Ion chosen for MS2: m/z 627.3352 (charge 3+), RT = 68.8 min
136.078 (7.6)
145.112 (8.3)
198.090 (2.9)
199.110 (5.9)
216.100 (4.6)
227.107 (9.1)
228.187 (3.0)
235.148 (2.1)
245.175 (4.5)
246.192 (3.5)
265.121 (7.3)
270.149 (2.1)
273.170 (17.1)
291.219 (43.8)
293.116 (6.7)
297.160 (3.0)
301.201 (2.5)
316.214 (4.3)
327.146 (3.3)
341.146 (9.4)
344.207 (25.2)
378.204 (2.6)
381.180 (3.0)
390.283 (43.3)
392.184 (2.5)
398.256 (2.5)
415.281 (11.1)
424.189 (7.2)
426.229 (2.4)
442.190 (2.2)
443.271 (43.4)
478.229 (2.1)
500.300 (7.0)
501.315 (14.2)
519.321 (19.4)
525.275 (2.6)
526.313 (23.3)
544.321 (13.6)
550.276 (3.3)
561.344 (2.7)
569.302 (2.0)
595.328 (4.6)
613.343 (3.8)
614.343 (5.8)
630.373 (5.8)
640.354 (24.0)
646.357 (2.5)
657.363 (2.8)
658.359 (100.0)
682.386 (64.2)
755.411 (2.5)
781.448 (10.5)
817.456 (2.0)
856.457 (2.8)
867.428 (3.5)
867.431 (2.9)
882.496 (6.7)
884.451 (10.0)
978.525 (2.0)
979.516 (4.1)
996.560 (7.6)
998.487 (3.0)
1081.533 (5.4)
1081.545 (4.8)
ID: [iTRAQ4plex]-QAVTNPENTVYEVK[iTRAQ4plex], very strong, 99%
Chemical formula: C77[13C]6H134N20[15N]2O27
Calculated monoisotopic mass: 1878.9931 Da
Mass error: -4.9 ppm
Cleavages seen: 13 of 13
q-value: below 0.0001
Measured neutral mass: 1878.984 Da
Order not fixed by the main ion series: none
Matched peaks: 136.078 = Imm-Y, 245.175 = a1, 273.170 = b1, 291.219 = y1, 316.214 = a2, 341.146 = int NPE, 344.207 = b2, 390.283 = y2, 415.281 = a3, 442.190 = int TNPE, 443.271 = b3, 478.229 = int NTVY, 501.315 = y3-H2O, 519.321 = y3, 526.313 = b4-H2O, 544.321 = b4, 640.354 = b5-H2O, 658.359 = b5, 682.386 = y4, 755.411 = b6, 781.448 = y5, 856.457 = a7, 867.431 = b7-NH3, 882.496 = y6, 884.451 = b7, 978.525 = y7-H2O, 979.516 = y7-NH3, 996.560 = y7, 998.487 = b8, 1081.545 = b9-H2O

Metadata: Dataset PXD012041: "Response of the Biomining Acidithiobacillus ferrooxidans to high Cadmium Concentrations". Sample organism: Acidithiobacillus ferrooxidans ATCC 53993. Sample conditions: strain: ATCC 53993; material: cells; itraq mix: control (114), adapted to 100 mM CdSO4 (115), 60 min shock in 75 mM CdSO4 (116). The peptides result from digestion with trypsin. Spectra were acquired on TripleTOF 5600.